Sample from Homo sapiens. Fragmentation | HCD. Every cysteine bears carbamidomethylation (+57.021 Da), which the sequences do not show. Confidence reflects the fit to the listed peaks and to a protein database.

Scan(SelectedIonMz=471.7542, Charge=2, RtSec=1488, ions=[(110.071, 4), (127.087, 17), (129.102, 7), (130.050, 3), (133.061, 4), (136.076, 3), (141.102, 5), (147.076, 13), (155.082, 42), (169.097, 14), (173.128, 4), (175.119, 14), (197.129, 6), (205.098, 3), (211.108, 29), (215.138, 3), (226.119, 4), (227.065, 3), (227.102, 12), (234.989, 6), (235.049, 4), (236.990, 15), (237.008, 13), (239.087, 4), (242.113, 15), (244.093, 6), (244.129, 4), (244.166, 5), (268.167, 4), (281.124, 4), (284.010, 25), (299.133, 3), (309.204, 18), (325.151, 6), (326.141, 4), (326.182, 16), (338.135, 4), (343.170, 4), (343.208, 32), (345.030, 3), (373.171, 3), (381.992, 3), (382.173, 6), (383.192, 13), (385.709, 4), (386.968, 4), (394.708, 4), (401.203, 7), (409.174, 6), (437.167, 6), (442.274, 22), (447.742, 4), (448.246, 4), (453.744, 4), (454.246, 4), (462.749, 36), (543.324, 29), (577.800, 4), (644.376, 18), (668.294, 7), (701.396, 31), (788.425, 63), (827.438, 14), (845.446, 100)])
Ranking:
#1 PGSGTTVPAR | 0.99
Modifications: none; Molecular formula: C39H67N13O14; Calculated mass: 941.4930 Da; Share of listed intensity explained: 63%; Measured neutral mass: 941.494 Da
Assignments: a2+ (127.087) | int(PA-CO) (141.102) | b2+ (155.082) | int(PA) (169.097) | y1+ (175.119) | int(VP) (197.129) | b3+ (242.113) | int(VPA) (268.167) | b4-H2O+ (281.124) | b4+ (299.133) | y3-NH3+ (326.182) | y3+ (343.208) | b5-H2O+ (382.173) | y8-H2O++ (385.709) | y4+ (442.274) | p-H2O++ (462.749) | y5+ (543.324) | y6+ (644.376) | y7+ (701.396) | y8+ (788.425) | y9-H2O+ (827.438) | y9+ (845.446)